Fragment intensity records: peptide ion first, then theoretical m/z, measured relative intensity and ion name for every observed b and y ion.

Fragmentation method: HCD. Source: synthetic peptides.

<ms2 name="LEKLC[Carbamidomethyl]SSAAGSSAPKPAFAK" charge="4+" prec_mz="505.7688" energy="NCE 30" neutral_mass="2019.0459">
<Mz>147.113 183.113 218.150 243.134 267.158 322.675 365.218 366.191 371.229 377.877 379.732 409.707 415.250 445.226 458.766 484.313 502.282 509.255 512.921 530.793 533.308 566.311 593.314 601.830 636.328 644.344 645.346 661.403 688.862 731.376 758.456 768.877 818.408 825.419 828.425 829.493 889.445 916.525 1003.557 1060.579 1131.616</Mz>
<h>22 2 11 16 1 4 3 2 10 4 18 5 6 3 8 3 14 2 2 77 29 100 48 48 55 5 25 2 17 6 48 13 8 11 2 6 5 7 3 5 2</h>
<annotation>"y1" "y3++" "y2" "b2" "y5++" "b5++" "y3" "b6++" "b3" "y12+++" "y7++" "b7++" "y8++" "b8++" "y9++" "b4" "y10++" "b10++" "y16+++" "y11++" "y5" "y12++" "y18+++" "y13++" "y19+++" "b5" "y14++" "y6" "y15++" "b6" "y7" "y16++" "b7" "y17++" "b17++" "y8" "b8" "y9" "y10" "y11" "y12"</annotation>
</ms2>

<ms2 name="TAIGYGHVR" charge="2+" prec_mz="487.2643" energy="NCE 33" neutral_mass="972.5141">
<Mz>173.092 175.119 274.187 316.169 344.680 401.222 468.268 631.331 688.353 801.437</Mz>
<h>41 79 7 6 17 11 23 19 100 37</h>
<annotation>"b2" "y1" "y2" "y5++" "y6++" "y7++" "y4" "y5" "y6" "y7"</annotation>
</ms2>

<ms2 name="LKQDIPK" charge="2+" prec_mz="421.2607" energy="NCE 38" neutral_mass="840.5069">
<Mz>147.113 244.166 472.277 485.272 600.335 728.430</Mz>
<h>62 100 10 15 19 10</h>
<annotation>"y1" "y2" "y4" "b4" "y5" "y6"</annotation>
</ms2>

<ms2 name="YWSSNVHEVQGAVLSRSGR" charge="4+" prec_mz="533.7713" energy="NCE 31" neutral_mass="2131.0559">
<Mz>175.119 350.150 387.733 437.182 451.762 465.920 498.943 515.791 536.957 565.325 565.968 594.978 629.847 657.005 698.376 747.910 804.932 848.448 891.964</Mz>
<h>1 11 1 1 6 22 4 8 9 20 14 100 37 19 53 7 4 6 5</h>
<annotation>"y1" "b2" "y7++" "b3" "y9++" "y13+++" "y14+++" "y10++" "y15+++" "y11++" "y16+++" "y17+++" "y12++" "y18+++" "y13++" "y14++" "y15++" "y16++" "y17++"</annotation>
</ms2>